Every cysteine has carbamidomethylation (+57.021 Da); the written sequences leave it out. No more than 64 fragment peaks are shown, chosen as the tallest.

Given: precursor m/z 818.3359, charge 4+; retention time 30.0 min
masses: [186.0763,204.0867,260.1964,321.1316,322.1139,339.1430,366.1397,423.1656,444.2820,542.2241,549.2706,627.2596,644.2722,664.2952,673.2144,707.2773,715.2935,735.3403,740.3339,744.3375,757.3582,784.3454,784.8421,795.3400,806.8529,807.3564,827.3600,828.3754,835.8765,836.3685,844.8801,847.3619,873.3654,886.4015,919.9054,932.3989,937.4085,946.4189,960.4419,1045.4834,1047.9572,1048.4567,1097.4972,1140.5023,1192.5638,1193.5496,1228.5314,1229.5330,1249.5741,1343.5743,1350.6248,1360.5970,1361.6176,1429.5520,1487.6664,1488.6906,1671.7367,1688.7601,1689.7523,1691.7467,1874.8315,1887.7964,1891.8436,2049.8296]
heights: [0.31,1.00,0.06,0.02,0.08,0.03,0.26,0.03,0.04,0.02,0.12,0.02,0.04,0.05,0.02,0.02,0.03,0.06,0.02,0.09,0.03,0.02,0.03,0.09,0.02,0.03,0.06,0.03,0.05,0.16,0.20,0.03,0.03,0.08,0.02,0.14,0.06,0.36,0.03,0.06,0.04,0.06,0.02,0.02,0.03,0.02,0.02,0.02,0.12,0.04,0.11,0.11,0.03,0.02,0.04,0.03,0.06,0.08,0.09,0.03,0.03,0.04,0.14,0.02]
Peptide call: SN[+1581.5551]HTGFLHMDCEIK (confidence 90%)
Modified residues: an N-glycan of composition HexNAc3Hex6 on N2; Matched intensity: 75%; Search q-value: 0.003; Species: Homo sapiens; Observed mass: 3269.314 Da; Stretches of unproven order: S1-N2, C11-E12, I13-K14
Fragment assignments: 204.0867 (HexNAc oxonium) | 946.4189 (Y1++) | 186.0763 (HexNAc-H2O oxonium) | 366.1397 (HexHexNAc oxonium) | 844.8801 (Y0++) | 1891.8436 (Y1) | 932.3989 (y7) | 1249.5741 (y10) | 549.2706 (y4) | 1350.6248 (y11) | 795.3400 (y6) | 1689.7523 (Y0 isotope) | 744.3375 (y12++) | 322.1139 (b3-NH3) | 1688.7601 (Y0) | 735.3403 (y12-H2O++) | 260.1964 (y2) | 1048.4567 (Y2++ isotope) | 1045.4834 (y8) | 664.2952 (y5) | 1487.6664 (y12) | 1047.9572 (Y2++) | 644.2722 (b6) | 339.1430 (b3) | 715.2935 (b12++) | 423.1656 (b4-NH3) | 1192.5638 (y9) | 757.3582 (b7) | 627.2596 (b6-NH3) | 1140.5023 (b10) | 321.1316 (b3-H2O) | 740.3339 (b7-NH3) | 1429.5520 (b12)

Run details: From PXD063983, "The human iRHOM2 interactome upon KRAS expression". The biological source of the sample is Homo sapiens. Experimental condition: material: cells (anti-HA immunoprecipitate); genotype: HA-iRhom2 wild type; treatment: KRAS G12V expression; medium: DMEM high glucose with 10% FBS; extract: anti-HA pull-down, on-bead tryptic digest. Digestion was done with trypsin. Note that the data were acquired on Q Exactive with HCD fragmentation.